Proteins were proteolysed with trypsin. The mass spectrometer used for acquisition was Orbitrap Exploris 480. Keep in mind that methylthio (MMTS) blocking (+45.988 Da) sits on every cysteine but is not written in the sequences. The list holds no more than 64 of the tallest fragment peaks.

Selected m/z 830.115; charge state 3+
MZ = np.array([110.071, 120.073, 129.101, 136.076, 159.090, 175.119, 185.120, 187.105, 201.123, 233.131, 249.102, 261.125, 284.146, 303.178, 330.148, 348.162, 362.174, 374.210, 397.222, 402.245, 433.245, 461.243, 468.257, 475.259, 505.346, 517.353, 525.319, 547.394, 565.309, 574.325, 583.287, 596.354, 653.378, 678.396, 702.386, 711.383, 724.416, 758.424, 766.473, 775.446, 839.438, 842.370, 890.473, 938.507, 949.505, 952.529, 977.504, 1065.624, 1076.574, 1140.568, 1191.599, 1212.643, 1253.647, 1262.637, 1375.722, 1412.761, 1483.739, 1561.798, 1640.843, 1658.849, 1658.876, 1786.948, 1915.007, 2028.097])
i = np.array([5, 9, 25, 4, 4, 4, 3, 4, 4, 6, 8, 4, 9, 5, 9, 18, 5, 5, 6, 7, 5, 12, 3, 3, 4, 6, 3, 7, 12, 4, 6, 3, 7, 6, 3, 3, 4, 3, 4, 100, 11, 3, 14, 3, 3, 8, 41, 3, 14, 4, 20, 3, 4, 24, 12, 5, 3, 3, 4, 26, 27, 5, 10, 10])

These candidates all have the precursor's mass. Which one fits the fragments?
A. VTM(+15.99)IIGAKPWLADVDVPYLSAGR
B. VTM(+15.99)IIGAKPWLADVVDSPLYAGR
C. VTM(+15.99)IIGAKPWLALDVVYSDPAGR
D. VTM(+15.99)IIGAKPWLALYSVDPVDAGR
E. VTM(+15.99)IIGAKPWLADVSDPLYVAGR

Option E.

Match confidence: 0.99
Fragment matches:
imm(Y) 136.076
imm(W) 159.090
y(1) 175.119
b(2) 201.123
int(M(+15.99)I-CO) 233.131
int(M(+15.99)I) 261.125
y(3) 303.178
b(3)-H2O 330.148
b(3) 348.162
int(TM(+15.99)I) 362.174
int(M(+15.99)II) 374.210
int(PWL) 397.222
y(4) 402.245
a(4) 433.245
b(4) 461.243
int(PWLA) 468.257
int(TM(+15.99)II) 475.259
int(KPWL) 525.319
y(5) 565.309
b(5) 574.325
int(PWLAD) 583.287
y(6) 678.396
b(7) 702.386
y(7)-NH3 758.424
y(7) 775.446
y(8) 890.473
y(9) 977.504
y(10) 1076.574
y(11) 1191.599
y(12) 1262.637
y(13) 1375.722
b(13) 1412.761
y(14) 1561.798
y(15)-H2O 1640.843
y(15) 1658.849
y(16) 1786.948
y(18) 1915.007
y(19) 2028.097